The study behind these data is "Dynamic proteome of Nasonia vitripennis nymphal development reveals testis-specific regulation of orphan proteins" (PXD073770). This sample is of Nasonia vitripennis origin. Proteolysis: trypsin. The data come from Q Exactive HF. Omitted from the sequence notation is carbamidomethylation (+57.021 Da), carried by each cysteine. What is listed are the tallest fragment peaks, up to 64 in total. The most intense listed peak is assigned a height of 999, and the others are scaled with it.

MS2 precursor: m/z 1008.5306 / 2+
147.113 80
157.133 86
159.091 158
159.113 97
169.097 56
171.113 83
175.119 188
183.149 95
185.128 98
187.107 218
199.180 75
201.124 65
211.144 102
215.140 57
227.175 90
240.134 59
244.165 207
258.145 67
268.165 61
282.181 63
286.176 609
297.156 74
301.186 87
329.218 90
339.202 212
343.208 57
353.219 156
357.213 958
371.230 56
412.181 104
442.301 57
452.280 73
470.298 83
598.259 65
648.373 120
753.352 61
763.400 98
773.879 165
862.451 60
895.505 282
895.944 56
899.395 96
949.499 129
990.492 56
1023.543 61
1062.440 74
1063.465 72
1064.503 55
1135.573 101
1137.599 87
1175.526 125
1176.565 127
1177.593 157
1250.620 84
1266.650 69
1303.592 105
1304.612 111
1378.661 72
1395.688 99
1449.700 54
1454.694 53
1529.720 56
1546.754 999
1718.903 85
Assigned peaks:
m/z 147.113: y1
m/z 244.165: y2
m/z 648.373: y5
m/z 763.400: y6
m/z 949.499: y8
m/z 1135.573: y9
m/z 1378.661: y11
m/z 1449.700: y12
m/z 1546.754: y13
m/z 773.879: y13^2
m/z 187.107: b2
m/z 286.176: b3
m/z 357.213: b4
m/z 470.298: b5
m/z 1529.720: y13-17
m/z 169.097: b2-18
m/z 268.165: b3-18
m/z 339.202: b4-18
m/z 159.113: a2
m/z 329.218: a4
m/z 442.301: a5
m/z 157.133: internal AI-28
m/z 171.113: internal VA
m/z 183.149: internal IP-28
m/z 185.128: internal AI
m/z 211.144: internal IP
m/z 282.181: internal AIP
m/z 297.156: internal PAQ
m/z 353.219: internal AIPA
m/z 412.181: internal PAQD
m/z 598.259: internal PAQDW
m/z 159.091: imm W
Proposed sequence: SVVAIPAQDWSVDYLQPK
P(correct): 0.99
Mods: none
Formula: C93H142N22O28
Matched intensity: 66%
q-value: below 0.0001
Organism: Nasonia vitripennis
Stretches of unproven order: S1-V2, Q8-D9, S11-V12, Y14-Q16